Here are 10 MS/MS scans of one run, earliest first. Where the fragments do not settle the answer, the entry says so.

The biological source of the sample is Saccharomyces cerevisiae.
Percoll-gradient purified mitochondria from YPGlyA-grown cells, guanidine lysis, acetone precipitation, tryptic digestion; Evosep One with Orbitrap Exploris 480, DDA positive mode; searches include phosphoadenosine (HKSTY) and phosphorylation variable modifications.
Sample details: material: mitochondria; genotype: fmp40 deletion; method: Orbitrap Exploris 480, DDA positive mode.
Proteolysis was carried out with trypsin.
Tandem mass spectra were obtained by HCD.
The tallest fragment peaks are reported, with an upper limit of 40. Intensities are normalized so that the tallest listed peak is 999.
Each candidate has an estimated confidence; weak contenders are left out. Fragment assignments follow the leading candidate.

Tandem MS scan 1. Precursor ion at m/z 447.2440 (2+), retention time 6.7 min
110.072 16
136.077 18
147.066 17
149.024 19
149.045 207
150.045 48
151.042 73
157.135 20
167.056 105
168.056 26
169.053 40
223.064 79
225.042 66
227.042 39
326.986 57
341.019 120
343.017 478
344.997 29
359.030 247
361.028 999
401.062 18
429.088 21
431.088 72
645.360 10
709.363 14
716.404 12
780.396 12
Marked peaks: 157.135 a2 | 645.360 y6-CH4SO | 709.363 y6 | 780.396 y7
Match: IASSQIM(ox)K, 90%
Mods: oxidation on M7
Bonds covered: 2 of 7
Measured neutral mass: 892.473 Da

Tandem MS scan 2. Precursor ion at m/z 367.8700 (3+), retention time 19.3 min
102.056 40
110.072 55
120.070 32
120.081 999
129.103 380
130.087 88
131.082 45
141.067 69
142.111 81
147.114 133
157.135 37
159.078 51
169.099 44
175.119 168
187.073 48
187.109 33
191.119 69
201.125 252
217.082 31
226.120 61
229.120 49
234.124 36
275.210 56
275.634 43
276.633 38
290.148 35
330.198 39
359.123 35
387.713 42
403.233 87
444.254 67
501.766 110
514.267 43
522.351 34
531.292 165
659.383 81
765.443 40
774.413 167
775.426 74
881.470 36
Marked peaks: 175.119 y1 | 187.109 a2 | 290.148 y2 | 330.198 y5²⁺ | 387.713 y6²⁺ | 403.233 y3 | 444.254 y7²⁺ | 501.766 y8²⁺ | 514.267 y4-NH3 | 531.292 y4 | 659.383 y5 | 774.413 y6
Match: VDLDKQLDR, 99%
Mods: none
Bonds covered: 8 of 8
Measured neutral mass: 1100.588 Da

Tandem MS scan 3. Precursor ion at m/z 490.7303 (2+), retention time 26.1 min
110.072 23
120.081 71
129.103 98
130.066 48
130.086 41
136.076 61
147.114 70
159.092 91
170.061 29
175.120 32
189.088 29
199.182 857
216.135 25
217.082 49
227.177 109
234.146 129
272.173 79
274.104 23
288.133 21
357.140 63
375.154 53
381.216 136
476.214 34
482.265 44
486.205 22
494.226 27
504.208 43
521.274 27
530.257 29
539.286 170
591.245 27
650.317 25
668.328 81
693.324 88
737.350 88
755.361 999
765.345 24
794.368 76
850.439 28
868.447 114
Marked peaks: 136.076 Y immonium | 159.092 W immonium | 175.120 y1 | 272.173 y2 | 288.133 b2 | 530.257 y4 | 693.324 y5 | 794.368 y6
Match: WTYEEPR, 90%
Mods: none
Bonds covered: 5 of 6
Measured neutral mass: 979.446 Da
Another precursor seems to contribute: LISEGTFSK, 2+, precursor 491.27. Ions: 147.114 y1 | 227.177 b2 | 234.146 y2 | 381.216 y3 | 482.265 y4 | 539.286 y5 | 668.328 y6 | 755.361 y7 | 868.447 y8

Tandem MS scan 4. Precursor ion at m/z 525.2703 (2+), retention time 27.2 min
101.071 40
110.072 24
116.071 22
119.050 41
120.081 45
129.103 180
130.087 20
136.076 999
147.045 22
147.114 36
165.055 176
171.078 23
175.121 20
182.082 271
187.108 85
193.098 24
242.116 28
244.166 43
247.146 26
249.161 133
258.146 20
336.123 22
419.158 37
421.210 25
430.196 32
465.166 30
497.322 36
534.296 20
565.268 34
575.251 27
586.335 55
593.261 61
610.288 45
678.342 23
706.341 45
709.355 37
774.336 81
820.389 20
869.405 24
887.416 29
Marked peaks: 129.103 y1-H2O | 130.087 y1-NH3 | 147.114 y1 | 171.078 b2-H2O | 242.116 b3-H2O
Match: STAIEWTNK, 60%
Measured neutral mass: 1048.526 Da

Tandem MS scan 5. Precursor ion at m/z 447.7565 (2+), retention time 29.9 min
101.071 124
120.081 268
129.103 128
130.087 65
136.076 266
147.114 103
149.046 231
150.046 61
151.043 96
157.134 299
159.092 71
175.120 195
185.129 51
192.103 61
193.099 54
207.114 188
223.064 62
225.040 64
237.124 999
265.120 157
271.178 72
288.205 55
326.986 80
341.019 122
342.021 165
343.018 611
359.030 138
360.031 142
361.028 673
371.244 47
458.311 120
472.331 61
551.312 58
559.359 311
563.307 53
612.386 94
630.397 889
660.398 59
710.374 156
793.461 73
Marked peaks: 136.076 Y immonium | 175.120 y1 | 237.124 a2 | 265.120 b2 | 271.178 y2-NH3 | 288.205 y2 | 458.311 y4 | 559.359 y5 | 612.386 y6-H2O | 630.397 y6 | 793.461 y7
Match: TYATGILR, 99%
Mods: none
Bonds covered: 6 of 7
Measured neutral mass: 893.498 Da

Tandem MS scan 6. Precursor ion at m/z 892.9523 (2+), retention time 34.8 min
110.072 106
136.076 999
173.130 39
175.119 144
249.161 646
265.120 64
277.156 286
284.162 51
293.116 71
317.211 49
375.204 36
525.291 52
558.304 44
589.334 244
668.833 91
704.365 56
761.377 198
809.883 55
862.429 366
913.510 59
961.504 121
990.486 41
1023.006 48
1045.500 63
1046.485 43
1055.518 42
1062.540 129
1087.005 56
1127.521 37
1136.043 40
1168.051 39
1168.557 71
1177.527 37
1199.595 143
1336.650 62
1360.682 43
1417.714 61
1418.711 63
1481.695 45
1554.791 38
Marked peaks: 110.072 H immonium | 173.130 a2 | 175.119 y1 | 284.162 b3-H2O | 525.291 y4 | 668.833 y11²⁺ | 913.510 y7 | 1199.595 y10 | 1336.650 y11
Match: LSTFHGNDFLQHVNR, 90%
Mods: none
Bonds covered: 5 of 14
Measured neutral mass: 1783.890 Da

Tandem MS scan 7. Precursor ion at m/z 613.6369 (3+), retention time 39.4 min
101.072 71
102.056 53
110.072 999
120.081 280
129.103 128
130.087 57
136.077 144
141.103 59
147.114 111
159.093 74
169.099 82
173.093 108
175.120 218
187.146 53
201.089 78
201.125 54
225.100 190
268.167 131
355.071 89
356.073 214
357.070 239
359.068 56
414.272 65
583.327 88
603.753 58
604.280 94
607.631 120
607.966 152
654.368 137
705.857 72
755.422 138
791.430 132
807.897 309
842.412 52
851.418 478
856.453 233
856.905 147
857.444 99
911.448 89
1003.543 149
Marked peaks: 101.072 Q immonium | 110.072 H immonium | 120.081 F immonium | 173.093 b2 | 175.120 y1 | 225.100 internal SH | 268.167 b3-H2O | 583.327 y5 | 607.631 precursor-H2O³⁺ | 607.966 precursor-NH3³⁺ | 654.368 y6 | 755.422 y7 | 856.453 y8 | 1003.543 y9
Match: ATIMGM(ox)SQFTTASHIAR, 45% / ATIM(ox)GMSQFTTASHIAR, 40%
Measured neutral mass: 1837.889 Da

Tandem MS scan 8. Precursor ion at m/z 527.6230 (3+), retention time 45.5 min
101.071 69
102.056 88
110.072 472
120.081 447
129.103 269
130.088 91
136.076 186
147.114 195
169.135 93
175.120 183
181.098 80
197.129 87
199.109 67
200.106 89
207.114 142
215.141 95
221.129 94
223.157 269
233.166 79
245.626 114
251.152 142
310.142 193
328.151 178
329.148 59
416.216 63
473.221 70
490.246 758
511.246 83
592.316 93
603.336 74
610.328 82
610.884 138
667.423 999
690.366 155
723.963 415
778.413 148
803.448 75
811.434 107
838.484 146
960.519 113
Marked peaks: 101.071 Q immonium | 169.135 a2 | 175.120 y1 | 197.129 b2 | 245.626 y4²⁺ | 473.221 y4-NH3 | 490.246 y4 | 592.316 b6-H2O | 603.336 y5 | 610.328 b6 | 690.366 y6 | 778.413 b8 | 803.448 y7 | 960.519 b10-H2O
Match: VPPTQSPALSIPMSR, 99%
Mods: none
Bonds covered: 7 of 14
Measured neutral mass: 1579.847 Da

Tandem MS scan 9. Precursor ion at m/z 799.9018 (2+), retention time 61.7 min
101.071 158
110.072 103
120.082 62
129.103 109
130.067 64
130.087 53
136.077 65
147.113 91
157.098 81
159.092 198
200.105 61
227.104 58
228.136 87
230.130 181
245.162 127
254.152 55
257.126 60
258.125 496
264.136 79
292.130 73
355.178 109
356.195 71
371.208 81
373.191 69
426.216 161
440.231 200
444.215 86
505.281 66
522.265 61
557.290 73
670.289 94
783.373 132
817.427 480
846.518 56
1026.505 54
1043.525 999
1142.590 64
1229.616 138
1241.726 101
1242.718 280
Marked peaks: 101.071 a1 | 120.082 F immonium | 129.103 y1-H2O | 130.087 y1-NH3 | 136.077 Y immonium | 147.113 y1 | 264.136 a2 | 292.130 b2
Match: QYIMQDNDIALFK, 60%
Measured neutral mass: 1597.789 Da
Another precursor seems to contribute: WAISVPEPSQMINK, 2+, precursor 800.42. Ions: 258.125 b2 | 371.208 b3 | 505.281 y4 | 817.427 y7 | 1043.525 y9 | 1142.590 y10 | 1229.616 y11

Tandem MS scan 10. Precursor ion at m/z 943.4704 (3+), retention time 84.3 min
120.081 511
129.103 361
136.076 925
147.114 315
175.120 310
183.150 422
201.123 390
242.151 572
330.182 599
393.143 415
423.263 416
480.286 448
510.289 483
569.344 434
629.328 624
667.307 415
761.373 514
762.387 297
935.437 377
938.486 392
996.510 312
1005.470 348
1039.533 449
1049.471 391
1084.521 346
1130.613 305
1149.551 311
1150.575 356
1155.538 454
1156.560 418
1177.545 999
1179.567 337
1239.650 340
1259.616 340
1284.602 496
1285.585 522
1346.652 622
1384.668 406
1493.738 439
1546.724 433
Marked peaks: 120.081 F immonium | 129.103 y1-H2O | 136.076 Y immonium | 147.114 y1 | 423.263 y3 | 480.286 y4 | 629.328 b5-NH3 | 761.373 b6 | 935.437 b8 | 938.486 y8 | 1039.533 y9 | 1049.471 b9 | 1149.551 a10 | 1156.560 y21-H2O²⁺ | 1177.545 b10
Match: RGVWFDSSNQPLSSDLTSEIEGLYK, 90%
Mods: none
Bonds covered: 9 of 24
Measured neutral mass: 2827.389 Da